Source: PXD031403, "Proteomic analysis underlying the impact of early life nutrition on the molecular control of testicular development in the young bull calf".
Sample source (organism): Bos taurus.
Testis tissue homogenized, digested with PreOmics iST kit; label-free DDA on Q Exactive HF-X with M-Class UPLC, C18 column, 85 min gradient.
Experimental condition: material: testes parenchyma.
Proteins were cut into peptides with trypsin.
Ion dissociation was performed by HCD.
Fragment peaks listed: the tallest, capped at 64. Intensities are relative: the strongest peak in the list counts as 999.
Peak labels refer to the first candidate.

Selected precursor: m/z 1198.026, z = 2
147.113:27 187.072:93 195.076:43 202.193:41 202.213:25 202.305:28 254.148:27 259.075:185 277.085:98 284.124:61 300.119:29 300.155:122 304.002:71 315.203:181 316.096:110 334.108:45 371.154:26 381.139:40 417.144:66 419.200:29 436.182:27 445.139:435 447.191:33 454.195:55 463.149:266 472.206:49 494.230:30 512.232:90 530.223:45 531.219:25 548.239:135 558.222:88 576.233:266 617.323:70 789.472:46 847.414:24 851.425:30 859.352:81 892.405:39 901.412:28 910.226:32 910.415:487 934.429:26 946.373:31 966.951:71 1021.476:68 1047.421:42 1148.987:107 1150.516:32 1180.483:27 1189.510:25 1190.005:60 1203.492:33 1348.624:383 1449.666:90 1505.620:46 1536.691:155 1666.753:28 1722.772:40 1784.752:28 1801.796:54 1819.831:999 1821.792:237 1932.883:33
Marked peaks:
m/z 1819.831: y18
m/z 910.415: y18^2
m/z 445.139: b4-18
m/z 1348.624: y13
m/z 463.149: b4
m/z 576.233: b5
m/z 259.075: b2-18
m/z 315.203: y3
m/z 1536.691: y15
m/z 548.239: a5
m/z 300.155: int(GEI)
m/z 316.096: b3-18
m/z 277.085: b2
m/z 187.072: int(GE)
m/z 1449.666: y14
m/z 512.232: b5-64
m/z 558.222: b5-18
m/z 859.352: b8
m/z 966.951: y19^2
m/z 617.323: y6
m/z 1021.476: y10
m/z 284.124: int(PGE)
m/z 1190.005: p-17^2 M+1
m/z 1801.796: y18-18
m/z 472.206: int(PGEST)
m/z 334.108: b3
m/z 1047.421: b10
m/z 1722.772: y17
m/z 1932.883: y19
m/z 447.191: int(M[+15.9949]GEI)
m/z 1150.516: y11
m/z 946.373: b9
m/z 901.412: y18-18^2
m/z 147.113: y1
m/z 371.154: int(PGES)
m/z 934.429: y9
m/z 1189.510: p-17^2
m/z 847.414: y8
Proposed peptides:
- EM[+15.9949]GEIPGESTPTESSTESSQPAK (almost certain)
PTMs: oxidation on M2
Molecular formula: C96H155N25O44S
Cleavages seen: 15 of 22
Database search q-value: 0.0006
Organism: Bos taurus
Residues the ladder does not order: E1-M2, G7-E8, P11-T12, T16-E17, S18-Q20, P21-A22